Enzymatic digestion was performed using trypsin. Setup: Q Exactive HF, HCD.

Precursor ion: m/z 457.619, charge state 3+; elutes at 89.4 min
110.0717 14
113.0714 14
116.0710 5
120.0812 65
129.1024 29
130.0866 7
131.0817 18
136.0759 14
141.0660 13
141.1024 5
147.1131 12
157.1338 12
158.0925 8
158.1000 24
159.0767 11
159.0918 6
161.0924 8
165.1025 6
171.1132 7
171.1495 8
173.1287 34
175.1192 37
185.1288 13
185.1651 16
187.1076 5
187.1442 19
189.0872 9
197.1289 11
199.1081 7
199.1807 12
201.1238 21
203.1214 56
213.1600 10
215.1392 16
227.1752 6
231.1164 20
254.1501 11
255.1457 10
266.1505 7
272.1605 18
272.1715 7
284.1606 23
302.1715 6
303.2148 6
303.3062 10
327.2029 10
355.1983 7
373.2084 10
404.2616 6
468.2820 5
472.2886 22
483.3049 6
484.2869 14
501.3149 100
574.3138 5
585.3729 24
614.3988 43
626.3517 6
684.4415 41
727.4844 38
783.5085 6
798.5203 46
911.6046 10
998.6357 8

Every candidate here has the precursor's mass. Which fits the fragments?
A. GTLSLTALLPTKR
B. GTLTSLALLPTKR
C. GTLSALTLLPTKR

Candidate B. b and y ion matches: 9 for A, 12 for B and 8 for C.

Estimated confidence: firm, 99%
Peak identities: y1 = 175.1192, y2 = 303.2148, y3 = 404.2616, y4 = 501.3149, y5 = 614.3988, y6 = 727.4844, y7 = 798.5203, y8 = 911.6046, y9 = 998.6357, b2 = 159.0767, b3 = 272.1605, b4 = 373.2084, y1-NH3 = 158.0925, y4-H2O = 483.3049, y4-NH3 = 484.2869, b2-H2O = 141.0660, b3-H2O = 254.1501, b4-H2O = 355.1983, b7-H2O = 626.3517, a2 = 131.0817, LTS-H2O internal = 284.1606, LTS internal = 302.1715, PTK internal = 327.2029
Likely also present: MVVLSLPR (2+), giving b2 = 231.1164, y2 = 272.1715, y4 = 472.2886, y5 = 585.3729, y6 = 684.4415, y7 = 783.5085